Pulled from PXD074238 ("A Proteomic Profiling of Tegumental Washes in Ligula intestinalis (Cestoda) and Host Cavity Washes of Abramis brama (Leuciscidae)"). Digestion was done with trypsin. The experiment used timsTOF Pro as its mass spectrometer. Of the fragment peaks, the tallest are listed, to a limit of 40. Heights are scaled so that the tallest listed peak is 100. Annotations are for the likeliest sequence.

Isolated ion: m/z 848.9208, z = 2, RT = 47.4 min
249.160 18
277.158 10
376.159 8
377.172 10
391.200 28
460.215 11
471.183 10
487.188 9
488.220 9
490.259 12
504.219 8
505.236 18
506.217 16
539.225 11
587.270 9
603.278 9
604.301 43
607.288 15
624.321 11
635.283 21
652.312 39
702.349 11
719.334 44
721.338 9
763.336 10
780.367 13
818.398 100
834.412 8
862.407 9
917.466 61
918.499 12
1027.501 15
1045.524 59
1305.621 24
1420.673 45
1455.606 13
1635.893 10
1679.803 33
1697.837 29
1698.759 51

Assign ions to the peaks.
249.160 is a2, 277.158 is b2, 376.159 is internal NNF, 377.172 is y3, 391.200 is b3, 488.220 is b4-NH3, 490.259 is y4, 504.219 is internal NNFQ, 505.236 is b4, 587.270 is y5-NH3, 604.301 is y5, 635.283 is b5-NH3, 652.312 is b5, 719.334 is y6, 763.336 is b6-NH3, 780.367 is b6, 818.398 is y7, 862.407 is b7-NH3, 917.466 is y8, 1027.501 is y9-H2O, 1045.524 is y9, 1420.673 is y12

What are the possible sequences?
- YINNFQVVDNLSDR 0.99

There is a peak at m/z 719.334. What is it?
m/z 719.334 = y6; the last 6 residues (DNLSDR), charge 1+.

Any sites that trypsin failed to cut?
No.

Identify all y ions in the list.
y3, y4, y5, y6, y7, y8, y9 and y12.